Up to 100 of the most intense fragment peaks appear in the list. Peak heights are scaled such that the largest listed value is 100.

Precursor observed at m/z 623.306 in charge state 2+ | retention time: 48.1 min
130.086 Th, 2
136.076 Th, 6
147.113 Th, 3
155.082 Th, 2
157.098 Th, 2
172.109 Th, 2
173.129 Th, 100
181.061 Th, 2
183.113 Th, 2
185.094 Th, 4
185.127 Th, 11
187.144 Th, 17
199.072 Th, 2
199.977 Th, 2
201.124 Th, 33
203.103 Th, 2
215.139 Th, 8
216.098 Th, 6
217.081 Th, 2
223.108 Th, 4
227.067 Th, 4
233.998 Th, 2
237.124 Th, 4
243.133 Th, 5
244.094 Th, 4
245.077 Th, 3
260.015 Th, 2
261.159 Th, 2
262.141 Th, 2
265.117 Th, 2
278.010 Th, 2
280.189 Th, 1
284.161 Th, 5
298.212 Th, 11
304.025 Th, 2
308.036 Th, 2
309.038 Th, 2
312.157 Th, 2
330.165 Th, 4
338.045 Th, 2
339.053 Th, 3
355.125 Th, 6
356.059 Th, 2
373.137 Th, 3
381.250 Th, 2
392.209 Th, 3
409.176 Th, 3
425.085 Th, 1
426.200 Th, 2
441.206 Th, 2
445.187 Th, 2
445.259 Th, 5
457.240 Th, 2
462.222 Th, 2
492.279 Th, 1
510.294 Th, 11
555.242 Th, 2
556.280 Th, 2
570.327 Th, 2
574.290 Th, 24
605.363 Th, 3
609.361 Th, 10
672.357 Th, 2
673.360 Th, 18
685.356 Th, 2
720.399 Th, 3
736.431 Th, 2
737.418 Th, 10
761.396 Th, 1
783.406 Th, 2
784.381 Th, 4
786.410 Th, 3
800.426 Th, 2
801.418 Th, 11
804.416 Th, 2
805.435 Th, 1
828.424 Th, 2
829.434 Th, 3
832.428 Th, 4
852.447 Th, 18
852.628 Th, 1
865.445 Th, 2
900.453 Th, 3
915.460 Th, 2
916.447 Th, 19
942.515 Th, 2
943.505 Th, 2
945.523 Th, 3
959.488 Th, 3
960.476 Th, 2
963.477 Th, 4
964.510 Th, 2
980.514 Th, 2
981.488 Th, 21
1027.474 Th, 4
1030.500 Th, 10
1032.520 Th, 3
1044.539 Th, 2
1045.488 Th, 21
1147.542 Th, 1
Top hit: SLEDQVEM[Oxidation]LR[Label:13C(6)15N(4)]
Reliability: 0.99
Competing matches: none
Monoisotopic mass: 1244.5946 Da; Bonds covered: 7 of 9; Source protein: Glucosidase 2 subunit beta (PRKCSH, P14314); Neutral mass: 1244.597 Da; Residues whose order the peaks leave open: S1-L2, E7-M8
Identified fragments: 173.129 -> a2; 201.124 -> b2; 574.290 -> y4; 981.488 -> y8-CH4SO; 1045.488 -> y8; 916.447 -> y7; 852.447 -> y7-CH4SO; 673.360 -> y5; 801.418 -> y6; 510.294 -> y4-CH4SO; 298.212 -> y2; 185.127 -> y1; 737.418 -> y6-CH4SO; 609.361 -> y5-CH4SO; 215.139 -> int. LE-CO; 355.125 -> int. EDQ-H2O; 216.098 -> int. DQ-CO; 243.133 -> int. LE; 244.094 -> int. DQ; 330.165 -> b3; 227.067 -> int. ED-H2O; 1027.474 -> y8-H2O; 373.137 -> int. EDQ; 245.077 -> int. ED; 392.209 -> y6-H2O²⁺; 381.250 -> y3-CH4SO; 556.280 -> y4-H2O; 183.113 -> b2-H2O; 312.157 -> b3-H2O; 555.242 -> b5-H2O; 217.081 -> int. ED-CO; 783.406 -> y6-H2O

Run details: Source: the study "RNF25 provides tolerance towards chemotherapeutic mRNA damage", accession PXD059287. The biological source of the sample is Homo sapiens. SILAC HAP1 lysates (RIPA, 500 mM NaCl, sonication) pooled 1:1:1, acetone precipitated, trypsin digested; diGly antibody or TiO2 enrichment, SCX fractionation, StageTips; nanoLC C18 55 cm, DDA top15 HCD on Orbitrap. The digestion used trypsin. Note that the data were acquired on Q Exactive Plus with HCD fragmentation.